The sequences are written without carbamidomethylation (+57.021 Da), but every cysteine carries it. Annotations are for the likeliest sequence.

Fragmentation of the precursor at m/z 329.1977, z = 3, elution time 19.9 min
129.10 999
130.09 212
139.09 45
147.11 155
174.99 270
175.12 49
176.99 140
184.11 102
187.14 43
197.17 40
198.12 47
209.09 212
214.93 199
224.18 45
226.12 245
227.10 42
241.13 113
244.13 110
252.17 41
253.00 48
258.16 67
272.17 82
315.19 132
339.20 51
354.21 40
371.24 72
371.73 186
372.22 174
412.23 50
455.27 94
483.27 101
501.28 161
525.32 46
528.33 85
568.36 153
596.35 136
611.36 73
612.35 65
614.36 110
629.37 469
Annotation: 147.11 -> y1, 372.22 -> y4, 528.33 -> y5, 629.37 -> y6, 315.19 -> y6++, 371.73 -> y7++, 244.13 -> b2, 614.36 -> b5, 129.10 -> y1-H2O, 130.09 -> y1-NH3, 354.21 -> y4-H2O, 611.36 -> y6-H2O, 612.35 -> y6-NH3, 226.12 -> b2-H2O, 227.10 -> b2-NH3, 339.20 -> b3-H2O, 596.35 -> b5-H2O, 258.16 -> int(TR), 371.24 -> int(ITR), 412.23 -> int(TRPG)
Peptide call: DKITRPGAK [very high, 99%]
Calculated monoisotopic mass: 984.5716 Da
Bond coverage: 5 of 8
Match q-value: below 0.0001
From protein: DnaJ homolog subfamily B member 11 (DNAJB11, Q9UBS4)
Location: 290-298
Protein's organism: Homo sapiens
Precursor neutral mass: 984.571 Da

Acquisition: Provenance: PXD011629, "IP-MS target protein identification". Sample details: material: SDS-PAGE gel band of immunoprecipitate; treatment: immunoprecipitation with monoclonal antibody; extract: antibody pull-down, in-gel digest. Peptides were generated by digestion with trypsin. The experiment used HCD for fragmentation.